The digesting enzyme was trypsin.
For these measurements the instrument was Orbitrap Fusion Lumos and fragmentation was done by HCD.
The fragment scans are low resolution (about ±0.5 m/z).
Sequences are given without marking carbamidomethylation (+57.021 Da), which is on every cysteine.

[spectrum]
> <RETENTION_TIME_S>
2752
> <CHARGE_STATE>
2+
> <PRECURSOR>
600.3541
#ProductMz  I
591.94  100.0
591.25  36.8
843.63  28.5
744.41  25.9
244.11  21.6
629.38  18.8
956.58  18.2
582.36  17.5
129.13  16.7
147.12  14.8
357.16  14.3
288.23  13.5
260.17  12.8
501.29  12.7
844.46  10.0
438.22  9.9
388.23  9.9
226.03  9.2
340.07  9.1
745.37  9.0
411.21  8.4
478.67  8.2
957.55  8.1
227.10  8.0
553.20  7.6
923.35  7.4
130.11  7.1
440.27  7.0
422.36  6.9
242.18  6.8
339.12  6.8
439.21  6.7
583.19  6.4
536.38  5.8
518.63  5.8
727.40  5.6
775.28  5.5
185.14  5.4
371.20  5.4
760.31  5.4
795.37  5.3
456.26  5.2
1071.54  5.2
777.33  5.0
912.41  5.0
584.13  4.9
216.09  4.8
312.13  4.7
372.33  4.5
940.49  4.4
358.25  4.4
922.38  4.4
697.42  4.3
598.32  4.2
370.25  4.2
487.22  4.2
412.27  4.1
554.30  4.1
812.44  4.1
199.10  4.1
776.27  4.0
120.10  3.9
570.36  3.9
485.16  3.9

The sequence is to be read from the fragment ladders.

Precursor: m/z 600.3541; charge: 2+; neutral mass: 1198.694 Da.

Starting from water plus a proton (19.018), the y series reads from the C-terminus:
y1 147.12: +128.10 = K/Q
y2 260.17: +113.05 = L/I
y3 388.23: +128.06 = K/Q
y4 501.29: +113.06 = L/I
y5 629.38: +128.09 = K/Q
y6 744.41: +115.03 = D
y7 843.63: +99.22 = V
y8 956.58: +112.95 = L/I
y9 1071.54: +114.96 = D
Whole peptide (MH+) minus the last y ion: 128.16 = K/Q

Reading from the N-terminal end, the b series starts at a proton (1.007):
b2 244.11: +243.10 = a gap (could be D + K/Q, or E + N, or G + W, or R + S, in either order)
b3 357.16: +113.05 = L/I
b4 456.26: +99.10 = V
b? 812.44: +356.18 = a gap, not read here
b? 940.49: +128.05 = K/Q
Step from the final b ion to the whole peptide (MH+ - H2O): 241.20 = a gap (could be K/Q + L/I, in either order)

Peptide: QDLVDKLQLK | calculated mass: 1198.692 Da. The steps do not tell L from I or K from Q, so the letters chosen there are not shown by the ladders.

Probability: 99%
Matched peaks: y1-H2O (129.13); y1 (147.12); a2 (216.09); b2-H2O (226.03); y2-H2O (242.18); b2 (244.11); y2 (260.17); b3-H2O (339.12); b3-NH3 (340.07); b3 (357.16); b3 iso1 (358.25); y3-H2O (370.25); y3-NH3 (371.20); y3 (388.23); y7++ (422.36); b4-H2O (438.22); b4 (456.26); y8++ (478.67); y4 (501.29); y9++ (536.38); b5-H2O (553.20); prec-H2O++ (591.25); y5 (629.38); y6-NH3 (727.40); y6 (744.41); y6 iso1 (745.37); b7-NH3 (795.37); b7 (812.44); y7 (843.63); y7 iso1 (844.46); b8-H2O (922.38); b8 (940.49); y8 (956.58); y8 iso1 (957.55); y9 (1071.54)